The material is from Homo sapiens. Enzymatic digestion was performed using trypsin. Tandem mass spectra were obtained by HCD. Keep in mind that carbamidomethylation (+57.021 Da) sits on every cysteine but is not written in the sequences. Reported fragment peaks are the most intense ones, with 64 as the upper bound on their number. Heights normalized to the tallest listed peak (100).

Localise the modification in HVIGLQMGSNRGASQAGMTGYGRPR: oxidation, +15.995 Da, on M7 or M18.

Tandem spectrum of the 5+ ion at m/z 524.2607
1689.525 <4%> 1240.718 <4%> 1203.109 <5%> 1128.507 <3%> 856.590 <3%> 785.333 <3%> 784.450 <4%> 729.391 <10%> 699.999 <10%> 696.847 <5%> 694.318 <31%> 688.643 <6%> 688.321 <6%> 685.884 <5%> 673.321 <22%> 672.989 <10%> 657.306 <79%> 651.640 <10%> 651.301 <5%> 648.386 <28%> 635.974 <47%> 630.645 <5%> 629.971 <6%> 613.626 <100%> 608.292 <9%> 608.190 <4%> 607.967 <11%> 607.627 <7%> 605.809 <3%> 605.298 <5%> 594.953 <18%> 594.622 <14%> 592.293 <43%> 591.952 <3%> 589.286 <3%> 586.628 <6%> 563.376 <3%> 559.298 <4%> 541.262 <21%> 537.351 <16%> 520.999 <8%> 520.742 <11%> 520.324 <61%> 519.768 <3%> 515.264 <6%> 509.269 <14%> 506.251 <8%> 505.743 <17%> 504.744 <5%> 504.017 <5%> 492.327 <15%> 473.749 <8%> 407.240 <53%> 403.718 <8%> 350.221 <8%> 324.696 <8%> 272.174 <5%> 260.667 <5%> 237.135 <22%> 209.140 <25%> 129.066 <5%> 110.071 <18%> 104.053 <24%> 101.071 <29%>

Evidence: y9^2 at 505.743, y10^2 at 541.262 and y18^3 at 613.626. Fits M18. Does not fit M7. The site is M18, and the peptide is written HVIGLQMGSNRGASQAGM[Oxidation]TGYGRPR.

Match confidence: 99%
Peak annotations:
- 272.17: y2
- 403.72: y7^2
- 505.74: y9^2
- 541.26: y10^2
- 605.30: y11^2
- 594.62: y17^3
- 613.63: y18^3
- 700.00: y20^3
- 237.14: b2
- 350.22: b3
- 407.24: b4
- 520.32: b5
- 260.67: b5^2
- 648.39: b6
- 324.70: b6^2
- 657.31: b20^3
- 473.75: y9-CH4SO^2
- 509.27: y10-CH4SO^2
- 209.14: a2
- 492.33: a5
- 129.07: int GA
- 101.07: Imm-Q
- 104.05: Imm-M
- 110.07: Imm-H
- 594.95: y17^3 M+1